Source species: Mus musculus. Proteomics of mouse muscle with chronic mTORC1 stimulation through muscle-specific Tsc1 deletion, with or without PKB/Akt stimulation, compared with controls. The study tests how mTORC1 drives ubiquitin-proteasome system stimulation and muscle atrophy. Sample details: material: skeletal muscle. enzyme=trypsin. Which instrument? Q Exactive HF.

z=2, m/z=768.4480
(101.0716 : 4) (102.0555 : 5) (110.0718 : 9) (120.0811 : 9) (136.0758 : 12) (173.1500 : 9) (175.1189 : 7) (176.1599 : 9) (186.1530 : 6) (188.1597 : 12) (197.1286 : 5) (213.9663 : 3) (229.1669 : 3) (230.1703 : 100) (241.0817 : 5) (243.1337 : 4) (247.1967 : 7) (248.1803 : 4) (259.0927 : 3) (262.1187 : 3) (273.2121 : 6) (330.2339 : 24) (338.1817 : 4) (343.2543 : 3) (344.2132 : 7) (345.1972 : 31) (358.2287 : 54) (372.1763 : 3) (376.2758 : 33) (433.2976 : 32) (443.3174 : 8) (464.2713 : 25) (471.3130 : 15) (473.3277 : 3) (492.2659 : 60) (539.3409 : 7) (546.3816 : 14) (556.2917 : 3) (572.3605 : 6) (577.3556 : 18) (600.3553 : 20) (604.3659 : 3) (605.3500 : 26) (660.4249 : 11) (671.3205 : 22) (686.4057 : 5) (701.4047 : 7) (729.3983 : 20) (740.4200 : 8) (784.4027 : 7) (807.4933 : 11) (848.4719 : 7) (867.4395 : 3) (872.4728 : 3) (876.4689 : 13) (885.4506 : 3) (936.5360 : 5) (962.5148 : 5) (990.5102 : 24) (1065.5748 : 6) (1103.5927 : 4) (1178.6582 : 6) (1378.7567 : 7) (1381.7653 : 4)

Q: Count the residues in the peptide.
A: 9 amino acid residues.

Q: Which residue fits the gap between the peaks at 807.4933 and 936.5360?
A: The gap comes to 129.0427. The residue that fits is glutamate (E), residue mass 129.0426.

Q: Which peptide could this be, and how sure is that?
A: [+229.1629]-QIEEFNIGK[+229.1629], secure

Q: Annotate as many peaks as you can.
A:
| m/z | ion |
|---|---|
| 101.0716 | imm Q |
| 102.0555 | imm E |
| 120.0811 | imm F |
| 230.1703 | whole tag |
| 330.2339 | a1 |
| 358.2287 | b1 |
| 372.1763 | int. IEE |
| 376.2758 | y1 |
| 433.2976 | y2 |
| 443.3174 | a2 |
| 471.3130 | b2 |
| 546.3816 | y3 |
| 572.3605 | a3 |
| 600.3553 | b3 |
| 660.4249 | y4 |
| 701.4047 | a4 |
| 729.3983 | b4 |
| 807.4933 | y5 |
| 848.4719 | a5 |
| 876.4689 | b5 |
| 936.5360 | y6 |
| 962.5148 | a6 |
| 990.5102 | b6 |
| 1065.5748 | y7 |
| 1103.5927 | b7 |
| 1178.6582 | y8 |
Likely interfering peptide: [+229.1629]-NPDDITQEEYGEFYK[+229.1629] (3+), giving y2 539.3409, b3 556.2917, b4 671.3205, y3 686.4057, b5 784.4027, y5 872.4728, b6 885.4506